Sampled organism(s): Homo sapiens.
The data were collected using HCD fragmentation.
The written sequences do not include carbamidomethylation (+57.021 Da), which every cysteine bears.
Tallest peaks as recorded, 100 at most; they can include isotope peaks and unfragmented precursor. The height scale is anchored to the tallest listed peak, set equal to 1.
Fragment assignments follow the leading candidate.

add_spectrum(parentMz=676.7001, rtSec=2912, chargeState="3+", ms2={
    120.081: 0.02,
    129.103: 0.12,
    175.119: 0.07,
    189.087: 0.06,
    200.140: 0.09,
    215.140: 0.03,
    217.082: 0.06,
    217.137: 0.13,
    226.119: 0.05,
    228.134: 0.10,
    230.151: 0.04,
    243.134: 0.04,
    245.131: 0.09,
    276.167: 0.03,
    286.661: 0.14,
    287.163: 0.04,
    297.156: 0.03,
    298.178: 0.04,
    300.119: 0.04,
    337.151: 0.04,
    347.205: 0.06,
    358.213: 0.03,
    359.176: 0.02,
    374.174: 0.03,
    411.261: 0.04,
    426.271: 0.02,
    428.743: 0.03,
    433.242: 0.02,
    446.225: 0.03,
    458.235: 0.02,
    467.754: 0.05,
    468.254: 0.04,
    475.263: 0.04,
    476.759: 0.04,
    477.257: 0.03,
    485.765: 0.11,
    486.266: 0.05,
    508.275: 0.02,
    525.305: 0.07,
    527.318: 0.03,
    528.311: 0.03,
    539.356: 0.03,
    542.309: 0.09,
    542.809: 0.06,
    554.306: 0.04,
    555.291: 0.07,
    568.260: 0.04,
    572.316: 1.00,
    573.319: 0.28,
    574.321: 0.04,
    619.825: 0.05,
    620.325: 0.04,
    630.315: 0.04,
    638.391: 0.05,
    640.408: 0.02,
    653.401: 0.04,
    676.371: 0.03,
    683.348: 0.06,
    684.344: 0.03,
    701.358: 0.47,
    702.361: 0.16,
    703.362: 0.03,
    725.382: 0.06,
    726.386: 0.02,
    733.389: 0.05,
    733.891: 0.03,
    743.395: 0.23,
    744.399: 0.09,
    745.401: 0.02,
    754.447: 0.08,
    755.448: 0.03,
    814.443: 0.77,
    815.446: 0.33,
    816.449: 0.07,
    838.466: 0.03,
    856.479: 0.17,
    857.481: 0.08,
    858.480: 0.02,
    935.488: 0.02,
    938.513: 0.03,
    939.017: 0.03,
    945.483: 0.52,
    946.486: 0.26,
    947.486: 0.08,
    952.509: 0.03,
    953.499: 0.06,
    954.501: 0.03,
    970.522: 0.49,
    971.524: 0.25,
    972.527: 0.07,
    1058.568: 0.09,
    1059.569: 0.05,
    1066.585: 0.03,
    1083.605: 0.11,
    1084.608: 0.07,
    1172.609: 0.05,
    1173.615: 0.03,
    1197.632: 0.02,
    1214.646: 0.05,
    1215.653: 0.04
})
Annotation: 175.119 [y1]; 276.167 [y2]; 347.205 [y3]; 475.263 [y4]; 572.316 [y5]; 286.661 [y5^2]; 701.358 [y6]; 814.443 [y7]; 945.483 [y8]; 1058.568 [y9]; 1172.609 [y10]; 217.082 [b2]; 446.225 [b4]; 630.315 [b6]; 743.395 [b7]; 856.479 [b8]; 428.743 [b8^2]; 970.522 [b9]; 485.765 [b9^2]; 1083.605 [b10]; 542.309 [b10^2]; 1214.646 [b11]; 458.235 [y4-NH3]; 554.306 [y5-H2O]; 555.291 [y5-NH3]; 683.348 [y6-H2O]; 300.119 [b3-H2O]; 725.382 [b7-H2O]; 838.466 [b8-H2O]; 952.509 [b9-H2O]; 953.499 [b9-NH3]; 476.759 [b9-H2O^2]; 1066.585 [b10-NH3]; 189.087 [a2]; 200.140 [IN-CO internal]; 215.140 [IE-CO internal]; 217.137 [IM-CO internal]; 226.119 [PQ internal]; 228.134 [IN internal]; 230.151 [TK internal]; 243.134 [IE internal]; 245.131 [IM internal]; 297.156 [PQA internal]; 298.178 [PSL internal]; 359.176 [NIM internal]; 374.174 [MIE internal]; 411.261 [PSLI internal]; 426.271 [KPSL internal]; 525.305 [PSLIN internal]; 638.391 [PSLINI internal]; 287.163 [y5^2 13C]; 477.257 [b9-H2O^2 13C]; 486.266 [b9^2 13C]; 542.809 [b10^2 13C]; 573.319 [y5 13C]; 574.321 [y5 13C2]; 702.361 [y6 13C]; 703.362 [y6 13C2]; 726.386 [b7-H2O 13C]; 744.399 [b7 13C]; 745.401 [b7 13C2]; 815.446 [y7 13C]; 816.449 [y7 13C2]; 857.481 [b8 13C]; 858.480 [b8 13C2]; 946.486 [y8 13C]; 947.486 [y8 13C2]; 954.501 [b9-NH3 13C]; 971.524 [b9 13C]; 972.527 [b9 13C2]; 1059.569 [y9 13C]; 1084.608 [b10 13C]; 1173.615 [y10 13C]; 1215.653 [b11 13C]
Call: DTTKPSLINIMIEPQATR
Match probability: 99%
Chemical formula: C87H150N24O29S
Theoretical neutral mass: 2027.0721 Da
Mass error: +3.1 ppm
Backbone bonds with an ion: 14 of 17
Protein: 2-hydroxyacyl-CoA lyase 1 (HACL1, Q9UJ83)
Position in protein: 548-565
Protein's organism: Homo sapiens
Measured neutral mass: 2027.078 Da
Order not shown by the fragments: D1-T2, T3-K4, P5-S6